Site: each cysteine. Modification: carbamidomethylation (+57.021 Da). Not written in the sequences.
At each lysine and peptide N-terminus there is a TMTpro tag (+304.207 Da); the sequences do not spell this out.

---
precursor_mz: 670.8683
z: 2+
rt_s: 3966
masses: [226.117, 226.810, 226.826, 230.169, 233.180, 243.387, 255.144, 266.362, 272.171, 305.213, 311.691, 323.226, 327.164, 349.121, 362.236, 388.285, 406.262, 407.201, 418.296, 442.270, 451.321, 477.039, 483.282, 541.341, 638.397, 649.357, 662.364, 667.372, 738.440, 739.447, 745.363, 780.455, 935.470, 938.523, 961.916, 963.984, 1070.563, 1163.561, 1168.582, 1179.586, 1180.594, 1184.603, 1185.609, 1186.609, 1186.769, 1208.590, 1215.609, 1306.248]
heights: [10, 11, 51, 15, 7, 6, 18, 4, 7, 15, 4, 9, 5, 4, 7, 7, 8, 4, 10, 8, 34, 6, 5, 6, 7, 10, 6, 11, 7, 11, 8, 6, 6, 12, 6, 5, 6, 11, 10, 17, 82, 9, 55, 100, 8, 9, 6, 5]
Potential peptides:
#1 TFNITGMPR	90%
Monoisotopic mass: 1339.7243 Da
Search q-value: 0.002
Protein match: Serin protease (Bd2428, Q6MKG5)
Residues: 568-576
Organism: Bdellovibrio bacteriovorus
Observed mass: 1339.722 Da
Stretches of unproven order: F2-N3, T5-G6, P8-R9
Labelled peaks:
mz,ion
255.144,y2-NH3
272.171,y2
305.213,intact tag
406.262,b1
649.357,b3-H2O
667.372,b3
780.455,b4
935.470,y8
938.523,b6

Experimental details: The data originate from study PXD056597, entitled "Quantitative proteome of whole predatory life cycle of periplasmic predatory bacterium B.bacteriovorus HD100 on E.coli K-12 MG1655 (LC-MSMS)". The origin of the sample is Bdellovibrio bacteriovorus HD100. The digestion used trypsin. MS/MS acquired on Orbitrap Fusion Lumos.